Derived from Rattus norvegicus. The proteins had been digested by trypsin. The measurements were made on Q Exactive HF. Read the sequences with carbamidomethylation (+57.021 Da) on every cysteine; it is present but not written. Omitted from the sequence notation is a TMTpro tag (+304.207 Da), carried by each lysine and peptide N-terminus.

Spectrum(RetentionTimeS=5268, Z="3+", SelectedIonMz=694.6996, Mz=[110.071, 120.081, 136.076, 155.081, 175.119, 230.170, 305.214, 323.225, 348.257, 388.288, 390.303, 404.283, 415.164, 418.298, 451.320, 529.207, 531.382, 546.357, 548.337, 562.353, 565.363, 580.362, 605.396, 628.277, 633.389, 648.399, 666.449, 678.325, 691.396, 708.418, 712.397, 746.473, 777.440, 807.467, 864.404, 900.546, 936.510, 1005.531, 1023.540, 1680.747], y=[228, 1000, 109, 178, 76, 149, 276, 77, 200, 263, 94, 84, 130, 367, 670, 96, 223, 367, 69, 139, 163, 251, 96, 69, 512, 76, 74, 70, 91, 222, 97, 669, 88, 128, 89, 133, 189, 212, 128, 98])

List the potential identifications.
IQFNESFAEM[Oxidation]NK
Conf.: 99%
Close rivals: -

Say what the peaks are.
Imm-F = 120.081 | whole tag = 305.214 | a1 = 390.303 | b1 = 418.298 | y1 = 451.320 | b2 = 546.357 | y2-NH3 = 548.337 | y2 = 565.363 | y3-CH4SO = 648.399 | y3 = 712.397 | y4-CH4SO = 777.440 | b4 = 807.467 | b5 = 936.510 | b6-H2O = 1005.531 | b6 = 1023.540

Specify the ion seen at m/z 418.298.
m/z 418.298 is due to b1, that is, the first residue (I), charge 1+.